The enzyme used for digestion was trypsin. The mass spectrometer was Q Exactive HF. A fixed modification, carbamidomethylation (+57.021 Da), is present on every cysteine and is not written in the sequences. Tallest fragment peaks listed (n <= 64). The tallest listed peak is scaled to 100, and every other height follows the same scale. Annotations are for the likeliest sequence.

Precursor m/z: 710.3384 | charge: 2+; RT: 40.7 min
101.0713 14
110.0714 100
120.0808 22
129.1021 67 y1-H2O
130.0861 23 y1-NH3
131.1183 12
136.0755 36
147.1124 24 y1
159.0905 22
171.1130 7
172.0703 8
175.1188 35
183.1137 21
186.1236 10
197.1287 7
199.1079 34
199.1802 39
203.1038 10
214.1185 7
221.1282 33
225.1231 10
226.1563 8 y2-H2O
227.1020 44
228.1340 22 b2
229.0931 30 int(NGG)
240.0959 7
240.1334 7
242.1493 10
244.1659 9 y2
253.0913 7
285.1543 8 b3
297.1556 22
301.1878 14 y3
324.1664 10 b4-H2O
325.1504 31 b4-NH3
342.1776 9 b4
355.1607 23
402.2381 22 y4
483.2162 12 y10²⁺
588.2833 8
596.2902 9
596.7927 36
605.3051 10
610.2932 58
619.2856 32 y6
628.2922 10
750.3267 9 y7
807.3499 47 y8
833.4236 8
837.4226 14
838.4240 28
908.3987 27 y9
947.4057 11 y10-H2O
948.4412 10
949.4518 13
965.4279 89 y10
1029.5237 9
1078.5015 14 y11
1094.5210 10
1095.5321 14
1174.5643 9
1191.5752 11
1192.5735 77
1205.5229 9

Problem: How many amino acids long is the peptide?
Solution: Residues: 15.

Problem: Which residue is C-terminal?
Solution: Lysine, written K.

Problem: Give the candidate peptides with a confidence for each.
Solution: LNGGLGTGMGCTGPK
ID confidence: 0.99

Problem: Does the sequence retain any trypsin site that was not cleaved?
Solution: None present.

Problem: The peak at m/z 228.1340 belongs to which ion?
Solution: The ion b2 accounts for m/z 228.1340: the first 2 residues (LN), charge 1+.

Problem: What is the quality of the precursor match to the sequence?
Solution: The deviation from the calculated m/z of 710.3396 is -1.7 ppm.

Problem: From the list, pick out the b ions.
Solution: b2, b3 and b4.